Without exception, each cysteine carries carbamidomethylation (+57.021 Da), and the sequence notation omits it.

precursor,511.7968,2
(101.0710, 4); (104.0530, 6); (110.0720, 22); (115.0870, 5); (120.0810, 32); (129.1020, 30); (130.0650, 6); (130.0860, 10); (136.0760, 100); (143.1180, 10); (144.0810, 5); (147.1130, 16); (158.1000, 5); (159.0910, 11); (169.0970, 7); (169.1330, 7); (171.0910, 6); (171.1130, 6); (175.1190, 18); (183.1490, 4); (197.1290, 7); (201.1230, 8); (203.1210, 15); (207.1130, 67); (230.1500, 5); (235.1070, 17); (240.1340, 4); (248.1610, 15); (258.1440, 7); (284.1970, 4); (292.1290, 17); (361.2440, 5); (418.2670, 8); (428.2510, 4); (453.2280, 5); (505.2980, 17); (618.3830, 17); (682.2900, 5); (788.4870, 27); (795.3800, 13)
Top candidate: AYGLLSGLTK
ID confidence: confident, 99%
PTMs: none
Chemical formula: C47H79N11O14
Calculated monoisotopic mass: 1021.5808 Da
Precursor error: -1.7 ppm
Bond coverage: 8 of 9
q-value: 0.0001
Source protein: Filamentation protein (NCU16652, U9W303)
Residues: 1118-1127
Taxon: Neurospora crassa
Residues the ladder does not order: A1-Y2
Explained peaks:
ion	m/z
y(1)	147.1130
y(2)	248.1610
y(3)	361.2440
y(4)	418.2670
y(5)	505.2980
y(6)	618.3830
y(8)	788.4870
b(2)	235.1070
b(3)	292.1290
y(1)-H2O	129.1020
y(1)-NH3	130.0860
y(2)-H2O	230.1500
a(2)	207.1130
int. GL-CO	143.1180
int. GL	171.1130
int. LS	201.1230
int. LSG-H2O	240.1340
int. LSG	258.1440
int. GLL	284.1970
immonium Y	136.0760

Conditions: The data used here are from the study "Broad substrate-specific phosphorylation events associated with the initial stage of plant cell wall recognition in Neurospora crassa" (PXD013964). Sample organism: Neurospora crassa. Conditions of this sample: strain: FGSC 2489; genotype: wild type; medium: Vogel's salts, pre-grown on 2% sucrose; treatment: glucomannodextrins; dose: 2 mM; time: 2 minute. Proteolysis: trypsin. Instrument = Q Exactive.